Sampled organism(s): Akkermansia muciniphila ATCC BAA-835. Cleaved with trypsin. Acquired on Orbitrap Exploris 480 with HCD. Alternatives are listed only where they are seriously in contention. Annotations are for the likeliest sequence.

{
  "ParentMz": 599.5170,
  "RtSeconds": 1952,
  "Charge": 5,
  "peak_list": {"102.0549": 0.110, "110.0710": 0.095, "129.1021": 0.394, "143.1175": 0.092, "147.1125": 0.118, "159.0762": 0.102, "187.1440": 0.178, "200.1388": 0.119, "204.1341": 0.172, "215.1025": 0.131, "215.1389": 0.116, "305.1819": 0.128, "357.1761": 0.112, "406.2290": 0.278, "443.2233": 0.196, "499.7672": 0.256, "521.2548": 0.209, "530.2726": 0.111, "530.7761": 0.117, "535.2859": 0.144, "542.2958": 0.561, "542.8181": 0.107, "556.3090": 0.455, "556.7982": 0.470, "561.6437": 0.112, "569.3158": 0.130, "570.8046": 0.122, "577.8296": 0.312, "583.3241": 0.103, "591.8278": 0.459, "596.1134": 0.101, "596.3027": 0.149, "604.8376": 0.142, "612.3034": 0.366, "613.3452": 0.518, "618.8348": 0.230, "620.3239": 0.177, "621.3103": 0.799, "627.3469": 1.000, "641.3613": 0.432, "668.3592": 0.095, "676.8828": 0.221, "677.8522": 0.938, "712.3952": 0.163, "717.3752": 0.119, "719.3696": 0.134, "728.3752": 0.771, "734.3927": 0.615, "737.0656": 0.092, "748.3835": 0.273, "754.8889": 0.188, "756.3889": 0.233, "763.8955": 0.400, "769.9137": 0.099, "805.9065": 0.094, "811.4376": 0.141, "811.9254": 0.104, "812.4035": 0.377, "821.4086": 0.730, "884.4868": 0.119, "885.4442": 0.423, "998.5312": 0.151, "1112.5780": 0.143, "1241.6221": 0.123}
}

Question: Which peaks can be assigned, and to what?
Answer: {"147.11": "y1 +K", "204.13": "y2 +G", "305.18": "y3 +T", "406.23": "y4 +T", "521.25": "y5 +D", "620.32": "y6 +V", "748.38": "y7 +Q", "885.44": "y8 +H", "1112.58": "y10 +NL", "1241.62": "y11 +E", "621.31": "y11^2+", "677.85": "y12^2+ +L", "728.38": "y13^2+ +T", "763.90": "y14^2+ +A", "821.41": "y15^2+ +D", "443.22": "b4", "542.30": "b5 +V", "641.36": "b6 +V", "756.39": "b7 +D", "884.49": "b8 +K", "998.53": "b9 +N", "499.77": "b9^2+", "556.31": "b10^2+ +I", "591.83": "b11^2+ +A", "627.35": "b12^2+ +A", "676.88": "b13^2+ +V", "734.39": "b14^2+ +D", "769.91": "b15^2+ +A", "129.10": "y1-18", "612.30": "y11-18^2+", "719.37": "y13-18^2+", "754.89": "y14-18^2+", "812.40": "y15-18^2+", "618.83": "b12-17^2+", "811.44": "b16-18^2+", "811.93": "b16-17^2+", "596.11": "parent-17^5+", "159.08": "internal TG", "187.14": "internal TL-28", "215.10": "internal VD", "215.14": "internal TL", "357.18": "internal QEV", "102.05": "E immonium", "110.07": "H immonium"}

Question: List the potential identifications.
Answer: KGQEVVDKNIAAVDATLENLHQVDTTGK
How sure: 0.99

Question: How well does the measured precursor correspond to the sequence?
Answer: Calculated m/z: 599.5166; error: +0.7 ppm.